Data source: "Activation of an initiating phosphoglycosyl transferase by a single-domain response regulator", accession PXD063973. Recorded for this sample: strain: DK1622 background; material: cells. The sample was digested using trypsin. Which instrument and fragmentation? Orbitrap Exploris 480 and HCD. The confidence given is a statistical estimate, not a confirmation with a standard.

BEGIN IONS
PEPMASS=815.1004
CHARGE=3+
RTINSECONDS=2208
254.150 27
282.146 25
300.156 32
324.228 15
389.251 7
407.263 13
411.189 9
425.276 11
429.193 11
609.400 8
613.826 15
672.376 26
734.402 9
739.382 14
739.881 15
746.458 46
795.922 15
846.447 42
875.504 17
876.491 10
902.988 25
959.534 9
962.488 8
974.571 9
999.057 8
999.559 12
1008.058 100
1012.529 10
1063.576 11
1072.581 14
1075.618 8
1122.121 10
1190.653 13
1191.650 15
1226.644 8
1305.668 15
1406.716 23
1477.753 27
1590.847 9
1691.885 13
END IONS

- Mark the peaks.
  - 389.251: y3
- 746.458: y6
- 875.504: y7
- 974.571: y8
- 1075.618: y9
- 1190.653: y10
- 1305.668: y11
- 1406.716: y12
- 1477.753: y13
- 739.382: y13++
- 1590.847: y14
- 795.922: y14++
- 1691.885: y15
- 846.447: y15++
- 902.988: y16++
- 959.534: y17++
- 1008.058: y18++
- 1072.581: y19++
- 1122.121: y20++
- 300.156: b3
- 429.193: b4
- 999.057: y18-H2O++
- 1063.576: y19-H2O++
- 282.146: b3-H2O
- 411.189: b4-H2O
- 734.402: b7-H2O
- 324.228: internal PLI
- 425.276: internal PLIT
- 609.400: internal PLITLA
- 739.881: y13++ isotope
- 999.559: y18-H2O++ isotope
- 1191.650: y10 isotope

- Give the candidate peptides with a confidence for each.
  EAVEPLITLATDDTVEPFLNKK (secure)